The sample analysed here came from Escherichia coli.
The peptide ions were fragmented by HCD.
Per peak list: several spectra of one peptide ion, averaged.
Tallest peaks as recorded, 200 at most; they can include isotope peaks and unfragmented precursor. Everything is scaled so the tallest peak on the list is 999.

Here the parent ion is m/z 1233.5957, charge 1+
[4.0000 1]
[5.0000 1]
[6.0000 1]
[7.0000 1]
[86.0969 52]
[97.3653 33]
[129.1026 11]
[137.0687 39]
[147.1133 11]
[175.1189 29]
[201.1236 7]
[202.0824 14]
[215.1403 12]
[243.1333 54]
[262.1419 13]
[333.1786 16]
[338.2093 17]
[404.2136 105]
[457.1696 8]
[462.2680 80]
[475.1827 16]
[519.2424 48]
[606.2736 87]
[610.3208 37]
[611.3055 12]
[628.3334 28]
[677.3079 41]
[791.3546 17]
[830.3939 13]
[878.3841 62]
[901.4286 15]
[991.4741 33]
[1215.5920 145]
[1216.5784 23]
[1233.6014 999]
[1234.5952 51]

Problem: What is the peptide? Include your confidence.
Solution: ELISNASDAADK (0.99)

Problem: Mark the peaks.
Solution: 86.10 is immonium L/I | 129.10 is y1-H2O | 147.11 is y1 | 201.12 is internal IS | 202.08 is internal SN | 215.14 is a2 | 243.13 is b2 | 262.14 is y2 | 333.18 is y3 | 404.21 is y4 | 519.24 is y5 | 606.27 is y6 | 610.32 is b6-H2O | 611.31 is b6-NH3 | 628.33 is b6 | 677.31 is y7 | 791.35 is y8 | 830.39 is b8 | 878.38 is y9 | 901.43 is b9 | 991.47 is y10 | 1215.59 is parent-H2O | 1216.58 is parent-NH3 | 1233.60 is parent | 1234.60 is parent M+1

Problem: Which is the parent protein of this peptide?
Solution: Chaperone protein HtpG (htpG, P0A6Z3), residues 34 to 45.